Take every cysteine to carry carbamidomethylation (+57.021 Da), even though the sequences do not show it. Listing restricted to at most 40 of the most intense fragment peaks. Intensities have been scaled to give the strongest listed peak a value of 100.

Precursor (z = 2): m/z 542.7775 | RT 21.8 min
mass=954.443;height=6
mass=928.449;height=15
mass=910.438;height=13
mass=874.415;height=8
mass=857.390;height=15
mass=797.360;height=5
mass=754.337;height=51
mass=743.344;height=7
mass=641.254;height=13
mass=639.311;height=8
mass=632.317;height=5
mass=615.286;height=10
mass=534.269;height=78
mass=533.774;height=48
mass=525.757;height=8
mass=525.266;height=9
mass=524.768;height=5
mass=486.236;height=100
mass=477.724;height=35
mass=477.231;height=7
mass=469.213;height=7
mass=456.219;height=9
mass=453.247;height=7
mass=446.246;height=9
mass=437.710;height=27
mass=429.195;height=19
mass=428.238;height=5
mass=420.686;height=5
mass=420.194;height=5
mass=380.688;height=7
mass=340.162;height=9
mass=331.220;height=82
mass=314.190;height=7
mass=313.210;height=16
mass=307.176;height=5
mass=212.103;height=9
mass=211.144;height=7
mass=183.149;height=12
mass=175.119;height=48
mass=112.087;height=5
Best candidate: LPNQGEDRR
Match probability: 0.99
PTMs: none
Mass error: -1.5 ppm
Matched intensity: 91%
Bond coverage: 7 of 8
Protein match: Mitochondrial genome maintenance exonuclease 1 (MGME1, Q9BQP7)
Location: 87-95
Taxon: Homo sapiens
Residues the ladder does not order: G5-E6
Peak assignments: 175.119 y1 | 331.220 y2 | 446.246 y3 | 632.317 y5 | 380.688 y6^2 | 874.415 y7 | 437.710 y7^2 | 486.236 y8^2 | 211.144 b2 | 453.247 b4 | 639.311 b6 | 754.337 b7 | 910.438 b8 | 313.210 y2-H2O | 314.190 y2-NH3 | 428.238 y3-H2O | 615.286 y5-NH3 | 743.344 y6-NH3 | 857.390 y7-NH3 | 429.195 y7-NH3^2 | 954.443 y8-NH3 | 477.231 y8-H2O^2 | 477.724 y8-NH3^2 | 307.176 b3-H2O | 183.149 a2 | 533.774 precursor-H2O^2 | 534.269 precursor-NH3^2 | 212.103 internal PN | 340.162 internal PNQ | 641.254 internal PNQGED | 112.087 R-NH3 immonium

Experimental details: Sample source (organism): Homo sapiens. Digestion enzyme: trypsin. These are HCD spectra.